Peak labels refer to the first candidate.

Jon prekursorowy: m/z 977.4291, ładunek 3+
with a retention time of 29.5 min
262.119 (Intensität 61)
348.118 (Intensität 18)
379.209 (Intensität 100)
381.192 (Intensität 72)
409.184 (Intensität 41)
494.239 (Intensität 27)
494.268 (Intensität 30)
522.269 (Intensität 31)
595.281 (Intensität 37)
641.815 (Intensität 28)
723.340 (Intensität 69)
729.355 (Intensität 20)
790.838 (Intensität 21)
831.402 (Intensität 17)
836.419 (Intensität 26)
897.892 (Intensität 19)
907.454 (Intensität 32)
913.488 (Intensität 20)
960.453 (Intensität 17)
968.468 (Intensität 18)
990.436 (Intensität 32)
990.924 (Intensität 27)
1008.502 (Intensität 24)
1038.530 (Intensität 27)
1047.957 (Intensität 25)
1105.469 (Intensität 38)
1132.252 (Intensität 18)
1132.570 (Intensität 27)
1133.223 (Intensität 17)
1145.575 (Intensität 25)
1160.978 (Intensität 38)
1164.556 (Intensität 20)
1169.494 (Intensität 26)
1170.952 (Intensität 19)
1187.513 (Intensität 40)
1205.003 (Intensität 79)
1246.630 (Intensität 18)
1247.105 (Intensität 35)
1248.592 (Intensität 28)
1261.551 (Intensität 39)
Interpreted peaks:
* 379.209 = y3 +GFR
* 494.239 = y4 +D
* 595.281 = y5 +T
* 723.340 = y6 +Q
* 836.419 = y7 +I
* 907.454 = y8 +A
* 1008.502 = y9 +T
* 1145.575 = y10 +H
* 641.815 = y11++ +H
* 790.838 = y13++ +FC[Trioxidation]
* 897.892 = y15++ +DV
* 990.436 = y18++ +GGA
* 1047.957 = y19++ +D
* 1105.469 = y20++ +D
* 1169.494 = y21++ +Q
* 1205.003 = y22++ +A
* 1261.551 = y23++ +I
* 262.119 = b3 +GFG
* 409.184 = b4 +F
* 522.269 = b5 +I
* 1160.978 = y21-NH3++
* 381.192 = a4
Candidate peptides: {"GFGFIAQDDGGADVFC[Trioxidation]HHTAIQTDGFR": "85%", "another sequence or form": "15%"}
Monoisotopic mass: 2929.2726 Da
Precursor mass error: -2.4 ppm
Explained intensity: 68%
Observed mass: 2929.265 Da
Order not shown by the fragments: G1-G3, G10-A12, D13-V14, F15-C16, G25-R27

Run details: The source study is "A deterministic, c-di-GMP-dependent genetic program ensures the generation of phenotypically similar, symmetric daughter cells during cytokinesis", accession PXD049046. The sample derives from Myxococcus xanthus. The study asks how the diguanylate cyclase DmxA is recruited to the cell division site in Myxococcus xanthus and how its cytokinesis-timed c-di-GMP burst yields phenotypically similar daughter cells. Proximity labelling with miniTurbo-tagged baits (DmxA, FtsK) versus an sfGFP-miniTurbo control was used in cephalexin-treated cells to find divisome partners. Sample conditions: material: cells; treatment: biotin 100 µM and cephalexin 35 µg/ml; time: 4 h; medium: 1% CTT liquid medium; extract: streptavidin enrichment of biotinylated proteins, on-bead tryptic digest. Protein digestion was performed with trypsin. These are HCD spectra acquired on Orbitrap Exploris 480.